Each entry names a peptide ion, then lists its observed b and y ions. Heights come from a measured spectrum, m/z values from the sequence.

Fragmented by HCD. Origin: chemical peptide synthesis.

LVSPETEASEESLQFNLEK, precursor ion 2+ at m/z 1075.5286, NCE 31
925.936: 9999 y16++
213.160: 7187 b2
1323.643: 6938 y11
300.192: 6591 b3
1394.680: 6489 y12
978.525: 5888 y8
650.351: 5488 y5
969.452: 4768 y17++
1107.568: 4587 y9
503.282: 4367 y4
891.493: 4255 y7
276.155: 4006 y2
778.409: 3542 y6
147.113: 3303 y1
1236.611: 2641 y10
1523.722: 2507 y13
389.239: 1628 y3
526.287: 1526 b5
1850.865: 1387 y16
1624.770: 1278 y14
827.415: 1235 b8
627.335: 862 b6
756.377: 789 b7
1753.813: 519 y15
662.325: 401 y11++
1043.489: 348 b10
697.844: 276 y12++
812.889: 249 y14++
914.447: 241 b9
1761.818: 131 b16
1172.532: 94 b11
397.245: 88 b4
1018.987: 64 y18++

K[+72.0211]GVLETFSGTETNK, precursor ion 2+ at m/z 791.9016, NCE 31
357.213: 9999 b3
258.145: 4011 b2
1226.590: 2502 y11
1113.506: 2320 y10
984.463: 1993 y9
736.347: 1921 y7
883.416: 1528 y8
649.315: 1163 y6
362.203: 1160 y3
147.113: 931 y1
470.297: 723 b4
491.246: 672 y4
1382.680: 521 y13
261.156: 459 y2
599.340: 412 b5
1325.658: 353 y12
592.294: 329 y5
700.388: 210 b6
991.509: 46 b9
1092.557: 31 b10
691.844: 26 y13++
1221.600: 21 b11
613.799: 18 y11++
496.258: 16 b9++
1322.647: 10 b12

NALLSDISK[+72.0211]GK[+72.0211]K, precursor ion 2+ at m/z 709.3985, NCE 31
299.171: 9999 b3
1006.542: 6991 y8
186.087: 5200 b2
1119.626: 5146 y9
691.398: 2624 y5
404.250: 2302 y3
804.483: 2091 y6
147.113: 1997 y1
919.509: 1784 y7
1232.710: 1537 y10
412.255: 912 b4
604.366: 862 y4
347.229: 780 y2
727.398: 322 b7
614.314: 255 b6
503.774: 182 y8++
636.346: 131 b11++
499.287: 118 b5
402.745: 64 y6++
1014.547: 56 b9
1303.747: 36 y11
652.377: 27 y11++

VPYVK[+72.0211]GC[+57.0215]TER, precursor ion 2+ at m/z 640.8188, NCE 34
175.119: 9999 y1
360.192: 7533 b3
197.128: 6723 b2
459.260: 1432 b4
822.377: 1384 y6
405.209: 1124 y3
622.261: 1020 y5
304.162: 645 y2

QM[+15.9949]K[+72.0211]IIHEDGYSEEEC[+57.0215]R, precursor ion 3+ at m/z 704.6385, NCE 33
175.119: 9999 y1
1029.394: 6318 y8
276.101: 6191 b2
695.819: 1299 b11++
420.226: 1139 b6++
818.849: 1004 y13++
589.301: 917 b4